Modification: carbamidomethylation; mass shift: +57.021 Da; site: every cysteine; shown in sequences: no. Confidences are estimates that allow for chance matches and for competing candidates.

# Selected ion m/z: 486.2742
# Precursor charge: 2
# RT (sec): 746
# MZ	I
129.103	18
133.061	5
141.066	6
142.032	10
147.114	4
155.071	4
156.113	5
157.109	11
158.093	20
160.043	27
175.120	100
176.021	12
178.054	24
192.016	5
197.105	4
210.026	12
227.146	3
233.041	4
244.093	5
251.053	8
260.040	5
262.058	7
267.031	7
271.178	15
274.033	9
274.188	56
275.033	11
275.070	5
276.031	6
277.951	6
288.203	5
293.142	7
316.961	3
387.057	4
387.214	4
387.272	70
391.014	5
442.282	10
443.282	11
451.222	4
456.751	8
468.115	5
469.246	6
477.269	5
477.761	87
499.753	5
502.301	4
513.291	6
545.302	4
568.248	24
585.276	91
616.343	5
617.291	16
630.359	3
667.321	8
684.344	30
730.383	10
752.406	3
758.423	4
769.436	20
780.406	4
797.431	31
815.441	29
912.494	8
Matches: {"RGQQDVLR": 0.99}
Molecular formula: C39H70N16O13
Matched intensity: 60%
Cleavages seen: 7 of 7
Protein: Fibrillin-2 (FBN2, P35556)
Order not fixed by the main ion series: none
Marked peaks:
157.109 y1-H2O
158.093 y1-NH3
175.120 y1
197.105 b2-NH3
244.093 int(QD)
271.178 y2-NH3
288.203 y2
293.142 b5^2+
387.272 y3
477.269 p-H2O^2+
477.761 p-NH3^2+
502.301 y4
568.248 b5-NH3
585.276 b5
630.359 y5
667.321 b6-NH3
684.344 b6
758.423 y6
769.436 a7
780.406 b7-NH3
797.431 b7
815.441 y7

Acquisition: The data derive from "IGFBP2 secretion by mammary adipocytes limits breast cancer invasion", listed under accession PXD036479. Origin (species): Homo sapiens. The protease used was trypsin. Recorded with HCD fragmentation (instrument: Q Exactive HF).